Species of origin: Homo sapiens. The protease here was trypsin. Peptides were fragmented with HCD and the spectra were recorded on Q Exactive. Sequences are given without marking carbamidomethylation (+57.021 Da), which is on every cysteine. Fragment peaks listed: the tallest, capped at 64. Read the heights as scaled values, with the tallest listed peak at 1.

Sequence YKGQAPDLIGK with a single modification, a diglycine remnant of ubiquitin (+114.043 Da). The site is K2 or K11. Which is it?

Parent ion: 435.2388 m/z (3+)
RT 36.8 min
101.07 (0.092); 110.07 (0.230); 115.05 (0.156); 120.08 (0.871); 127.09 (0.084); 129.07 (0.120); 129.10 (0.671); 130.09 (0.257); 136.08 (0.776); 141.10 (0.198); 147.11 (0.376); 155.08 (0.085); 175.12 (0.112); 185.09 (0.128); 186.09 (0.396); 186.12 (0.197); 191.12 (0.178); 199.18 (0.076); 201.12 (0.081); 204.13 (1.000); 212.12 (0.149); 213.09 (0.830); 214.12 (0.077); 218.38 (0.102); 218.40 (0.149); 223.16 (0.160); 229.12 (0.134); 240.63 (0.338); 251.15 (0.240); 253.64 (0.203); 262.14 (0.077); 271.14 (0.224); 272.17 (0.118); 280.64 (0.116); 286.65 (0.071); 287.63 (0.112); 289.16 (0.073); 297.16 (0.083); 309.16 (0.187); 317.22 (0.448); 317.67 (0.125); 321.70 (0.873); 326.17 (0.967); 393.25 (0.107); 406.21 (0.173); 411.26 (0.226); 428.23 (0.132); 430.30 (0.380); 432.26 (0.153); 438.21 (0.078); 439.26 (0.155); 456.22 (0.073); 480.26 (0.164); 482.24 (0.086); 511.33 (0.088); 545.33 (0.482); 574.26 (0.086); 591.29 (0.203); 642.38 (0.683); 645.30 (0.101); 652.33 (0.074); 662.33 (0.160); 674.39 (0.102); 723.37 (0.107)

The modification sits at K2, so the peptide is YK[GG]GQAPDLIGK. It is K2, and not K11, that fits y2 at 204.13, y6(2+) at 321.70 and y6 at 642.38.

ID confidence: 99%
Fragment matches: y1 +K 147.11 | y2 +G 204.13 | y3 +I 317.22 | y4 +L 430.30 | y5 +D 545.33 | y6 +P 642.38 | y6(2+) 321.70 | b2 +YK[GG] 406.21 | b4 +GQ 591.29 | b5 +A 662.33 | y1-H2O 129.10 | y1-NH3 130.09 | y2-H2O 186.12 | b4-NH3 574.26 | b4-NH3(2+) 287.63 | b5-NH3 645.30 | internal-QAP 297.16 | internal-PDL 326.17 | internal-K[GG]GQ 428.23 | internal-PDLI 439.26 | immonium Q 101.07 | immonium Y 136.08